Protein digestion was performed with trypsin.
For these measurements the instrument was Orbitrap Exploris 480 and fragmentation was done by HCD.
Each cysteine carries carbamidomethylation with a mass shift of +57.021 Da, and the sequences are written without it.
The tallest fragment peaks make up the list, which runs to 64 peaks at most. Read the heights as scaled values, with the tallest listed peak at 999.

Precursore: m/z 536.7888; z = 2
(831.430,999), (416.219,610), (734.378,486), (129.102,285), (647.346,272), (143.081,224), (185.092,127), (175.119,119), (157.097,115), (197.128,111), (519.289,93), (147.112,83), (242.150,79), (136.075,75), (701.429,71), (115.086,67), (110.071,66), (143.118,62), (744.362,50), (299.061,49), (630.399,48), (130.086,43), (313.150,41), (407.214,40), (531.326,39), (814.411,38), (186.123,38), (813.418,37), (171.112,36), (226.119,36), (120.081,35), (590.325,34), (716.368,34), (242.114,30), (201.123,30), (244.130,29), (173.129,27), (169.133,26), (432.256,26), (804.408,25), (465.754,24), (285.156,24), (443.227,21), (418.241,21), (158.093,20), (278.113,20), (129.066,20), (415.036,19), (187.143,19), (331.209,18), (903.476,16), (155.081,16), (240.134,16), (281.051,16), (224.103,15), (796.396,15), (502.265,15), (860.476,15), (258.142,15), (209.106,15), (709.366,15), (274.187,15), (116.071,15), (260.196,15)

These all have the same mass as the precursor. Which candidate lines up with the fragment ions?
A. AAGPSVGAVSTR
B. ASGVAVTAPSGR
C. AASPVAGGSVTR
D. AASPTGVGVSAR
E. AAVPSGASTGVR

Which one? E, AAVPSGASTGVR.

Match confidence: firm
Labelled peaks: a2 = 115.086 | int GV-28 = 129.102 | b2 = 143.081 | int AV-28 = 143.118 | int GV = 157.097 | y1-17 = 158.093 | int VP-28 = 169.133 | int AV = 171.112 | y1 = 175.119 | int PS = 185.092 | int VP = 197.128 | int PSG-18 = 224.103 | int TGV-18 = 240.134 | int PSG = 242.114 | b3 = 242.150 | int TGV = 258.142 | y2 = 274.187 | int PSGA = 313.150 | y3 = 331.209 | y9-18^2 = 407.214 | y9^2 = 416.219 | y4 = 432.256 | y10^2 = 465.754 | y5-17 = 502.265 | y5 = 519.289 | y6 = 590.325 | y7 = 647.346 | y8-18 = 716.368 | y8 = 734.378 | y9-18 = 813.418 | y9-17 = 814.411 | y9 = 831.430
Probably co-isolated: GADKAVLVSGR (2+, m/z 536.81): b2 = 129.066 | y4 = 418.241 | b5 = 443.227 | y5 = 531.326 | y7 = 701.429